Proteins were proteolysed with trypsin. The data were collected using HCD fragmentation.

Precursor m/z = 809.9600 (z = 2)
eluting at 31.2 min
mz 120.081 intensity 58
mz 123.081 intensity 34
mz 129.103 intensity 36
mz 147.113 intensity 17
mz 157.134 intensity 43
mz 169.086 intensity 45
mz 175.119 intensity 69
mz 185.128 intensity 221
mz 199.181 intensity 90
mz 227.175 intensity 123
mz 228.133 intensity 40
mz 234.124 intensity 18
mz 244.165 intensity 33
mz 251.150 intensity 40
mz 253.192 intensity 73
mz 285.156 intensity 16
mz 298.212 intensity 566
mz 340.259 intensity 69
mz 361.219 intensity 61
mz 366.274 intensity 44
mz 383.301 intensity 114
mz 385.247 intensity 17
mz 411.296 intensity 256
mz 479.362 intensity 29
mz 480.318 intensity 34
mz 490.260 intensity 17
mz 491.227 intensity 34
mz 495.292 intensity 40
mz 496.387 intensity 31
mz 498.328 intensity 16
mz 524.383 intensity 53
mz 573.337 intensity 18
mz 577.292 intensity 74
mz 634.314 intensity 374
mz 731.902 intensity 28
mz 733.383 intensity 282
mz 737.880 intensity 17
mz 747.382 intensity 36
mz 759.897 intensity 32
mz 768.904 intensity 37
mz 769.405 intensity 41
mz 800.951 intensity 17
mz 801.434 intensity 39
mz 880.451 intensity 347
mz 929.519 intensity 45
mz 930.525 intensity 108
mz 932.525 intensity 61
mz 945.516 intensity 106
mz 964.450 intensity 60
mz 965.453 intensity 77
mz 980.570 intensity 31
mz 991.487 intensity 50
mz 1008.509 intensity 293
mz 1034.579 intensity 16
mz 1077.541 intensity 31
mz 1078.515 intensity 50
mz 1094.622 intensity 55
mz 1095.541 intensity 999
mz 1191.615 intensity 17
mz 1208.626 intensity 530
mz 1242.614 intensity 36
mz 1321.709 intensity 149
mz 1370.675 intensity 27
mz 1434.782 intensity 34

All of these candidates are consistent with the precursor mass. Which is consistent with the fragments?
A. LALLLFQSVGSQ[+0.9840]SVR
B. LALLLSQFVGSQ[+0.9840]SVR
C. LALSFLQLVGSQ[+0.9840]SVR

Final answer: B, LALLLSQFVGSQ[+0.9840]SVR. Matching b and y ions: 14 for A, 16 for B and 11 for C.

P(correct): 99%
Identified fragments:
| m/z | ion |
|---|---|
| 1095.541 | y10 |
| 298.212 | b3 |
| 1208.626 | y11 |
| 634.314 | y6 |
| 880.451 | y8 |
| 1008.509 | y9 |
| 733.383 | y7 |
| 411.296 | b4 |
| 185.128 | b2 |
| 1321.709 | y12 |
| 227.175 | int. LL |
| 383.301 | a4 |
| 199.181 | int. LL-CO |
| 577.292 | y5 |
| 175.119 | y1 |
| 340.259 | int. LLL |
| 361.219 | y3 |
| 120.081 | F immonium |
| 524.383 | b5 |
| 1078.515 | y10-NH3 |
| 991.487 | y9-NH3 |
| 157.134 | a2 |
| 1434.782 | y13 |
| 496.387 | a5 |
| 490.260 | y4 |
| 800.951 | precursor-H2O²⁺ |